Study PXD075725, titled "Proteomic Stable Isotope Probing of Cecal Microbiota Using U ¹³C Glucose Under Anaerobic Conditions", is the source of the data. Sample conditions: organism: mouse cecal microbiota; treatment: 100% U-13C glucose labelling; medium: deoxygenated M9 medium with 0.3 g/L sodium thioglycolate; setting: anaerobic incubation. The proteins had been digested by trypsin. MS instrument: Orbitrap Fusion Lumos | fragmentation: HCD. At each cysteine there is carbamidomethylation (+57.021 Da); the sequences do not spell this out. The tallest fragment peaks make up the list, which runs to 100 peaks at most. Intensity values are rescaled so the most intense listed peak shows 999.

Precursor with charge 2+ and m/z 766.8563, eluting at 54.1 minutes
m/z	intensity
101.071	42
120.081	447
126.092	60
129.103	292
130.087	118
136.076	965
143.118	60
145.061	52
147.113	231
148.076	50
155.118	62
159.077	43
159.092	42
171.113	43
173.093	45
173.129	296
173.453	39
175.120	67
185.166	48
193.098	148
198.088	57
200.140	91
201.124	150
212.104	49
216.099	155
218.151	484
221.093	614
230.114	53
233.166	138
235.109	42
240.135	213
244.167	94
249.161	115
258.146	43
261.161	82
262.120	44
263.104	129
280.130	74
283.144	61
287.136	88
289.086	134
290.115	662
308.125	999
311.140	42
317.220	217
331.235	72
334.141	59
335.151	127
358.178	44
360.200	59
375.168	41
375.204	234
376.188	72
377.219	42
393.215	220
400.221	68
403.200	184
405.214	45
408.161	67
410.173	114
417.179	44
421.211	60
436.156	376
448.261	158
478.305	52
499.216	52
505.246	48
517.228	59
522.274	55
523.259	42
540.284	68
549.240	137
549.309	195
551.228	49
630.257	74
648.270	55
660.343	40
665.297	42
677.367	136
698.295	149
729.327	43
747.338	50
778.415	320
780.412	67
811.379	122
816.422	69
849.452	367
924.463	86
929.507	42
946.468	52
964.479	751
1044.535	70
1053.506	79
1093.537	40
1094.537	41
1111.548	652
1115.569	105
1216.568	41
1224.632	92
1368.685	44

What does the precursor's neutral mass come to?
M = (m/z − 1.00728) × 2 = 1531.698 Da.

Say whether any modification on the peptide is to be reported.
The answer is no.

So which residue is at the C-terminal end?
Arginine, R.

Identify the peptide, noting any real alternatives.
* GSATYELIFTDCR (99%)

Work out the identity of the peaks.
120.08 (imm(F)), 136.08 (imm(Y)), 145.06 (b2), 175.12 (y1), 198.09 (b3-H2O), 216.10 (b3), 335.15 (y2), 551.23 (y4), 698.30 (y5), 811.38 (y6), 924.46 (y7), 964.48 (b9-H2O), 1053.51 (y8), 1216.57 (y9)

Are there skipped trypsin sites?
No missed cleavages.

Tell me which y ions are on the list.
y1, y2, y4, y5, y6, y7, y8 and y9.

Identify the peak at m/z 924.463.
Ion: y7. m/z: 924.463. Corresponds to the last 7 residues (LIFTDCR), charge 1+.